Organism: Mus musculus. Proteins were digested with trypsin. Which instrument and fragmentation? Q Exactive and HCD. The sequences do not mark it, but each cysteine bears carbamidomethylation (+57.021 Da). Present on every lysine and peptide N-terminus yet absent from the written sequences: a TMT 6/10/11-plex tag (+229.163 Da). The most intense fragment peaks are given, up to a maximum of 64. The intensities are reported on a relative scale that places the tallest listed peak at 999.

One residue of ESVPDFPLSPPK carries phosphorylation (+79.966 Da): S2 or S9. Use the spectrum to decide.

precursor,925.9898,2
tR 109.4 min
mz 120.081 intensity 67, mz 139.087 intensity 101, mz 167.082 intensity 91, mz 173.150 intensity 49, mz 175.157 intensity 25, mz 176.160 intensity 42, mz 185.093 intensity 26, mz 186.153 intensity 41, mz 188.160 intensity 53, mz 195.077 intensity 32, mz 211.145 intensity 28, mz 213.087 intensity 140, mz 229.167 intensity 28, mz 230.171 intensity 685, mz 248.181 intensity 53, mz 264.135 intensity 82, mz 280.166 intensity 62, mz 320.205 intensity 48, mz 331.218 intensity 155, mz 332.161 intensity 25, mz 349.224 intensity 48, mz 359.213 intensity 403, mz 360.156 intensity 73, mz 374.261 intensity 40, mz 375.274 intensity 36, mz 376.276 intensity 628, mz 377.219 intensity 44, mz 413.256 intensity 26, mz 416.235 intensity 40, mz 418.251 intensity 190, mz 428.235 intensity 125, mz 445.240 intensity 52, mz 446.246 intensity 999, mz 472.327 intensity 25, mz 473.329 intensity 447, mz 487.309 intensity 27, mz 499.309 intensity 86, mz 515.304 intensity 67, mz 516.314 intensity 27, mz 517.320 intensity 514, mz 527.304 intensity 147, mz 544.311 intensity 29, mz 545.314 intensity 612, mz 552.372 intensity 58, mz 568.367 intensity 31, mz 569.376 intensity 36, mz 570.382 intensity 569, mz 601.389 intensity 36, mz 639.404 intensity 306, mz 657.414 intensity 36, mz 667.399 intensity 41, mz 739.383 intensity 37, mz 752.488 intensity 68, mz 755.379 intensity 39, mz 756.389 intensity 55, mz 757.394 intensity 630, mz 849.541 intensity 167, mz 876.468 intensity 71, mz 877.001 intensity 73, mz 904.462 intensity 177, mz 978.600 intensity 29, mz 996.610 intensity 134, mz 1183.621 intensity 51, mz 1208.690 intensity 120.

For b2 at 446.246, b3 at 545.314 and b5 at 757.394, S9 gives a match and placement on S2 gives none. Assigned site S9: ESVPDFPLS[+79.9663]PPK.

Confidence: very strong, 99%
Assignments:
120.081 imm. F
185.093 int PD-CO
211.145 int PL
213.087 int PD
230.171 cleaved tag
331.218 a1
359.213 b1
360.156 int PDF
376.276 y1
418.251 a2
428.235 b2-H2O
446.246 b2
473.329 y2
517.320 a3
527.304 b3-H2O
545.314 b3
552.372 y3-H2O
570.382 y3
639.404 y4-H3PO4
739.383 b5-H2O
752.488 y5-H3PO4
757.394 b5
849.541 y6-H3PO4
876.468 a6
877.001 p-H3PO4 2+
904.462 b6
996.610 y7-H3PO4
1183.621 b9-H3PO4
1208.690 y9-H3PO4